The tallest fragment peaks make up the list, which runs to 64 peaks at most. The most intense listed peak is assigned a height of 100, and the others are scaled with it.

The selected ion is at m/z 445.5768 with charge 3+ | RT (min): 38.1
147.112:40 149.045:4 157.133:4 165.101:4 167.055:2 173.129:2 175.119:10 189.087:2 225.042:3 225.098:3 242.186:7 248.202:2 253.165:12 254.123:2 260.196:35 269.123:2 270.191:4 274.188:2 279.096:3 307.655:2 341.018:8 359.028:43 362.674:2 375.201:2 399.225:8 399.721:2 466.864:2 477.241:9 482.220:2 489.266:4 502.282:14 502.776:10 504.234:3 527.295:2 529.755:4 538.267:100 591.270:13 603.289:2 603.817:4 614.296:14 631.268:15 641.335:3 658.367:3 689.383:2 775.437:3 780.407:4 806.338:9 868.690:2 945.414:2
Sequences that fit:
1) IREQNRYDLK	0.99
Mods: none
Molecular formula: C57H95N19O18
Calculated mass: 1333.7102 Da
Bonds covered: 6 of 9
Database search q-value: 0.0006
Neutral mass: 1333.709 Da
Residues the ladder does not order: I1-R2, E3-Q4, Y7-D8
Interpreted peaks:
  147.11 y1
  242.19 y2-H2O
  253.17 b2-NH3
  260.20 y2
  270.19 b2
  279.10 internal YD
  399.23 b6++
  527.30 b4
  529.76 b8-NH3++
  538.27 b8++
  641.34 b5
  780.41 b6-NH3

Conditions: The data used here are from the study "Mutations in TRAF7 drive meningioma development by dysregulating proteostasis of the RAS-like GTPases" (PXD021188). The biological material was derived from Homo sapiens. Tryptic digests of meningeal cells; about 3 µg peptides on an Ultimate 3000 RSLCnano with in-house C18 column and 140 min gradient, coupled to a Q Exactive HF; data-dependent top-16 acquisition, positive mode, HCD. Sample details: material: primary meningeal cells; extract: tryptic digest, total proteome. Proteins were cut into peptides with trypsin. The spectra were recorded on Q Exactive HF.